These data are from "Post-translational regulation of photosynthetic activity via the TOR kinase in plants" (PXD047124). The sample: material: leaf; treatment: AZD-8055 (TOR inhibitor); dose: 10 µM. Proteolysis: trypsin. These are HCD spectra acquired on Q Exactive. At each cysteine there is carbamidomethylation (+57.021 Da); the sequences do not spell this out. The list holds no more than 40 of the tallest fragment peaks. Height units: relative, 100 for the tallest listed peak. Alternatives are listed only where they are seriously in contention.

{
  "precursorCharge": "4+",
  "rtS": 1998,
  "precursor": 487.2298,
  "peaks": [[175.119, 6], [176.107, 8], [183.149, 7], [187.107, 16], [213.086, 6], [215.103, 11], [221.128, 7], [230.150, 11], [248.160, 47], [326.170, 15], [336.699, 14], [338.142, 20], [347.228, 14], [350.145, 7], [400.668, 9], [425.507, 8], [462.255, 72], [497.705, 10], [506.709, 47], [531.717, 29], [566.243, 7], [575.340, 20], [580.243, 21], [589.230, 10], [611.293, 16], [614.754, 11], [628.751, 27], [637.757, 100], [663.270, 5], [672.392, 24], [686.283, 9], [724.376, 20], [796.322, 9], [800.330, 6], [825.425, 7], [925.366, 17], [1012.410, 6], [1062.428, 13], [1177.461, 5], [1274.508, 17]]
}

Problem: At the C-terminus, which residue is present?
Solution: Lysine, written K.

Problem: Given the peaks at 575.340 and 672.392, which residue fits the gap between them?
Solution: The gap comes to 97.052. The residue that fits is proline (P), residue mass 97.053.

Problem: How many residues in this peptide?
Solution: It has 16 residues.

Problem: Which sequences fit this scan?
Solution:
* PDHEDRFDFDPLDVTK (confidence 0.99)

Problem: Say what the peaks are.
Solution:
* 248.160 = y2
* 347.228 = y3
* 462.255 = y4
* 575.340 = y5
* 672.392 = y6
* 336.699 = y6++
* 213.086 = b2
* 350.145 = b3
* 1012.410 = b8
* 506.709 = b8++
* 338.142 = b8+++
* 580.243 = b9++
* 1274.508 = b10
* 637.757 = b10++
* 425.507 = b10+++
* 686.283 = b11++
* 230.150 = y2-H2O
* 497.705 = b8-H2O++
* 628.751 = b10-H2O++
* 187.107 = int. DV-CO
* 215.103 = int. DV
* 326.170 = int. DPL